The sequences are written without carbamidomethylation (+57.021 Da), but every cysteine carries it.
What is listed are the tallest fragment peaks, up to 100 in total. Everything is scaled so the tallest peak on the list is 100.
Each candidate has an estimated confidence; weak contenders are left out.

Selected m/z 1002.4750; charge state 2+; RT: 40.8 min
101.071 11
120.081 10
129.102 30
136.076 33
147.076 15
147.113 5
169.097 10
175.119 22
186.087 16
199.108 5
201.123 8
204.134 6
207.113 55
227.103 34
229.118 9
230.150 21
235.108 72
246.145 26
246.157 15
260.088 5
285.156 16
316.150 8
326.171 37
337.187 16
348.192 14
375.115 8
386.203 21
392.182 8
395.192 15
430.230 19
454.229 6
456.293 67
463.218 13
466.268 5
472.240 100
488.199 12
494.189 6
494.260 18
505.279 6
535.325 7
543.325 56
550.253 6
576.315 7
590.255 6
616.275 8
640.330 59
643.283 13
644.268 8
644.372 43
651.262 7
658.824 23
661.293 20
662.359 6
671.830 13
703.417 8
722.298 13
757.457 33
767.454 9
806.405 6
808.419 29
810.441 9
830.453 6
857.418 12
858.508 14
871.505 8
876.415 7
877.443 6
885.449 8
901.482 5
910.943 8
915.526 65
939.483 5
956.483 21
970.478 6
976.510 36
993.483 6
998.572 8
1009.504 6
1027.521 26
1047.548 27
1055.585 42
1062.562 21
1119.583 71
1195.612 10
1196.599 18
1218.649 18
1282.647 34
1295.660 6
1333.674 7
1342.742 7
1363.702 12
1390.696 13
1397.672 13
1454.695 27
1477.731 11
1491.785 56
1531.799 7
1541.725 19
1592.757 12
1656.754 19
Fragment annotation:
mz,ion
175.119,y1 +R
246.157,y2 +A
456.293,y4 +PI
543.325,y5 +S
644.372,y6 +T
757.457,y7 +L
858.508,y8 +T
915.526,y9 +G
1062.562,y10 +M(ox)
1119.583,y11 +G
1282.647,y12 +Y
1397.672,y13 +D
1454.695,y14 +G
1541.725,y15 +S
1656.754,y16 +D
235.108,b2 +AY
348.192,b3 +L
463.218,b4 +D
550.253,b5 +S
722.298,b7 +GD
1055.585,y11-CH4SO
1218.649,y12-CH4SO
1333.674,y13-CH4SO
1390.696,y14-CH4SO
1477.731,y15-CH4SO
1592.757,y16-CH4SO
876.415,y17-H2O²⁺
207.113,a2
970.478,precursor-CH4SO²⁺
260.088,DSG internal
316.150,LDS internal
375.115,DSGD internal
392.182,YLD internal
136.076,imm. Y
Plausible peptides:
- AYLDSGDYGM(ox)GTLTSPIAR: 0.99
Mods: oxidation on M10
Molecular formula: C86H134N22O31S
Error: +2.4 ppm
Share of listed intensity explained: 46%
Backbone bonds with an ion: 16 of 18
Residues whose order the peaks leave open: A1-Y2, P16-I17

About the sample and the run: Cleaved with trypsin. Instrument and fragmentation method: Orbitrap Exploris 480, HCD.